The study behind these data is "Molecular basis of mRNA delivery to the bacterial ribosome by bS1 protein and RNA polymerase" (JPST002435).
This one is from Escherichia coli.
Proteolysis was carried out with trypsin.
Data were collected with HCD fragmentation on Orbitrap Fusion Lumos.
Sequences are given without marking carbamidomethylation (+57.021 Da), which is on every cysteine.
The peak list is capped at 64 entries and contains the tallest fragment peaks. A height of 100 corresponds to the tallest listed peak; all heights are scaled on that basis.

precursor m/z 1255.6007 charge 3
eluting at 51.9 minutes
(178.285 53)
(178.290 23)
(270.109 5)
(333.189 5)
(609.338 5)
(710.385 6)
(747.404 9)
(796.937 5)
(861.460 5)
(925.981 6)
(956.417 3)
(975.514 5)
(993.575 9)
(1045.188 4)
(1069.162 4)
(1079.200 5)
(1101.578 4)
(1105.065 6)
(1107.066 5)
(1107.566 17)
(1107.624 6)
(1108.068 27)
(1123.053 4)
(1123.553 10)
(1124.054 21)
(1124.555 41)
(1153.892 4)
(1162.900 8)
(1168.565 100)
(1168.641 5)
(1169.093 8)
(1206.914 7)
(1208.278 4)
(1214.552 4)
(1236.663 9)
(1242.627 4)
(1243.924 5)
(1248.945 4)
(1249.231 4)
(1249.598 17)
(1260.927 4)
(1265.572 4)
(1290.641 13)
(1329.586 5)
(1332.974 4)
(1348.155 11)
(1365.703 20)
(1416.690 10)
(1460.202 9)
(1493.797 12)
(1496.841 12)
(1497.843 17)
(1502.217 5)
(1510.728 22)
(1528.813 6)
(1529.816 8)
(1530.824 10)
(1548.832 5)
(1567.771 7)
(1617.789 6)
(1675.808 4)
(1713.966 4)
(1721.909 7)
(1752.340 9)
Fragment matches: 333.189 y3 +GTR, 609.338 y5 +YI, 710.385 y6 +T, 993.575 y9 +GLL, 1107.624 y10 +N, 1236.663 y11 +E, 1365.703 y12 +E, 1493.797 y13 +K, 747.404 y13++, 796.937 y14++ +V, 1721.909 y15 +E, 861.460 y15++, 925.981 y16++ +E, 975.514 y17++ +V, 1105.065 y19++ +MQ, 1169.093 y20++ +Q, 1290.641 y22++ +GW, 1348.155 y23++ +D, 1416.690 y24++ +H, 1460.202 y25++ +S, 1510.728 y26++ +T, 1617.789 y28++ +TI, 1752.340 y31++ +PGD, 1168.565 y31+++, 1329.586 b23++, 1502.217 y26-NH3++, 1249.598 p-H2O+++, 270.109 internal PGD
Peptide matches:
#1 FNPGDTITSHDGWQMQVEEVKEENGLLTYIGTR: high
Formula: C164H250N44O56S; Calculated monoisotopic mass: 3763.7788 Da; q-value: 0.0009; Protein match: RNA polymerase-associated protein RapA (rapA, P60241)